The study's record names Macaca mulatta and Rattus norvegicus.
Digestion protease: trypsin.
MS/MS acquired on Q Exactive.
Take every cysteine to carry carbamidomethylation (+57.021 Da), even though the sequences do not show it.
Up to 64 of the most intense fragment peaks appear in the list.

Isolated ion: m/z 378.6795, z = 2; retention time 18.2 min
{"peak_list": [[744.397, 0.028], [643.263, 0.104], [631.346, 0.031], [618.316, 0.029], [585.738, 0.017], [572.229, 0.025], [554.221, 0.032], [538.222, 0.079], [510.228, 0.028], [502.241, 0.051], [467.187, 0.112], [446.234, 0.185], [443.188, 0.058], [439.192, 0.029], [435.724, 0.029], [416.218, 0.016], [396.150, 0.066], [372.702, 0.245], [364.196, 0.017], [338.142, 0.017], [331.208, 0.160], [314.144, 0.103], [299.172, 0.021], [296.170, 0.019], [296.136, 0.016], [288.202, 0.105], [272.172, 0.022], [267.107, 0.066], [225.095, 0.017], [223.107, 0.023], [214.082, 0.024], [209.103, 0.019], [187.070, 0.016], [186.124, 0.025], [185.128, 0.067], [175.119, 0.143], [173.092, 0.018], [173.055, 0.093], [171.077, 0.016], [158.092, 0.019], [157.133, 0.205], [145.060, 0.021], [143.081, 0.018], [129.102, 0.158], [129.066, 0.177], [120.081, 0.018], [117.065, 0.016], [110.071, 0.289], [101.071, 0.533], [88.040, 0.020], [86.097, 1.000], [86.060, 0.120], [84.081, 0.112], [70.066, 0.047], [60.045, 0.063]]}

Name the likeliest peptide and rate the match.
LAEEHAS
Probability: 0.95

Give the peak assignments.
imm. S	60.045
imm. L/I	86.097
y1-H2O	88.040
imm. H	110.071
a2	157.133
b2	185.128
y3-H2O	296.136
y3	314.144
internal-EHA	338.142
internal-EEH	396.150
y4	443.188
internal-AEEH	467.187
y5-H2O	554.221
y5	572.229
y6	643.263